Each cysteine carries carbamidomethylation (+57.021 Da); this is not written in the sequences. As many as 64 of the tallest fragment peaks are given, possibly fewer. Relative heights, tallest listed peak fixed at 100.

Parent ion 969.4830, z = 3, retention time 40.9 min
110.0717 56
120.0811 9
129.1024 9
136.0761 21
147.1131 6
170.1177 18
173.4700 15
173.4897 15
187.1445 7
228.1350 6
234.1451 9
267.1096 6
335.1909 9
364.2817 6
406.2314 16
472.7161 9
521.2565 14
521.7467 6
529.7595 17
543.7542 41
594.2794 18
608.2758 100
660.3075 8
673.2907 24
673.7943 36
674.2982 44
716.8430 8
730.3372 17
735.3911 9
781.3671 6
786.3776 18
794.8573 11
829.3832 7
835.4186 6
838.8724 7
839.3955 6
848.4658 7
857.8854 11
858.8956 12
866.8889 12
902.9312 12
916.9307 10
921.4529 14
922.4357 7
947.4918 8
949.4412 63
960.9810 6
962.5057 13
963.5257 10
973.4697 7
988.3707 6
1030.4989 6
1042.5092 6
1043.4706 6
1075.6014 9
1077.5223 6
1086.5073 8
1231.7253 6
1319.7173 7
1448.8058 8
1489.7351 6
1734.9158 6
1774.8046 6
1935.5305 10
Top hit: TREGNDLYHEMIESGVINLK[+86.0368]DATSK [0.90]
Modifications: hydroxyisobutyrylation on K20; Precursor mass error: +5.0 ppm; Intensity explained: 64%; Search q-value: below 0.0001; Precursor neutral mass: 2905.427 Da; Residues the ladder does not order: T1-D6, S14-G15
Peak assignments:
m/z 110.07: imm(H)
m/z 129.10: y1-H2O
m/z 136.08: imm(Y)
m/z 147.11: y1
m/z 228.14: internal IN
m/z 234.15: y2
m/z 267.11: internal HE
m/z 335.19: y3
m/z 406.23: y4
m/z 521.26: y5
m/z 543.75: b9++
m/z 608.28: b10++
m/z 673.29: b6
m/z 673.79: b11++
m/z 674.30: b11++ isotope
m/z 730.34: b12++
m/z 735.39: y6
m/z 786.38: b7
m/z 794.86: b13++
m/z 848.47: y7
m/z 857.89: b15-H2O++
m/z 866.89: b15++
m/z 949.44: b8
m/z 962.51: y8
m/z 1075.60: y9
m/z 1077.52: b19-H2O++
m/z 1086.51: b9

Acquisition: Taxon: Mus musculus. Protease for the digest: trypsin. These are HCD spectra acquired on Q Exactive Plus.